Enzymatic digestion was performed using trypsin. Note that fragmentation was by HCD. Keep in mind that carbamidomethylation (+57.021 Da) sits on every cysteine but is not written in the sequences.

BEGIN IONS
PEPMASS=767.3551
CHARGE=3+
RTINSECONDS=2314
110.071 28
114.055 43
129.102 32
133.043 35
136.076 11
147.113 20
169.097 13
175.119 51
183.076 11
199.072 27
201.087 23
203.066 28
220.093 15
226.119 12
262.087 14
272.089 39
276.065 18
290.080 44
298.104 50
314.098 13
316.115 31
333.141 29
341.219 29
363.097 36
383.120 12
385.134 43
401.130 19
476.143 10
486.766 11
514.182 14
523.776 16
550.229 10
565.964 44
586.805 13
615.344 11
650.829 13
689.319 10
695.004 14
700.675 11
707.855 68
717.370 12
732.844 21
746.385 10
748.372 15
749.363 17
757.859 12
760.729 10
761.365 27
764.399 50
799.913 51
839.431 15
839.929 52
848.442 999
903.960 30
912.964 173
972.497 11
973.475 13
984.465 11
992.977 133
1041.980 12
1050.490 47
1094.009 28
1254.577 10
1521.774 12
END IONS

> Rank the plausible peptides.
  [+42.0106]-ASDCEPALNQAESRNPTLER (0.99)

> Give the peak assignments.
b1 114.055
C(cam) immonium 133.043
internal-PA 169.097
y1 175.119
b2-H2O 183.076
b2 201.087
internal-SD 203.066
internal-CE-CO 262.087
internal-DC 276.065
internal-CE 290.080
b3-H2O 298.104
b3 316.115
internal-SDC 363.097
b4 476.143
y8 2+ 486.766
y10 2+ 586.805
y5 615.344
y11 2+ 650.829
y12 2+ 707.855
y13 2+ 764.399
y14 2+ 799.913
y15-H2O 2+ 839.431
y15-NH3 2+ 839.929
y15 2+ 848.442
y16-H2O 2+ 903.960
y16 2+ 912.964
y17-NH3 2+ 984.465
y17 2+ 992.977
y18-NH3 2+ 1041.980
y18 2+ 1050.490
y19 2+ 1094.009

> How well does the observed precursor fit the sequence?
We calculate m/z 767.3572, so the error is -2.8 ppm.

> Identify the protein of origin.
Neurochondrin (Ncdn, Q9Z0E0, Mus musculus), residues 19 to 38.

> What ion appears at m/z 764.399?
Ion: y13 2+. m/z: 764.399. Corresponds to the last 13 residues (LNQAESRNPTLER), charge 2+.

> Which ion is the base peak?
m/z: 848.442 | Ion: y15 2+ | Description: the last 15 residues (PALNQAESRNPTLER), charge 2+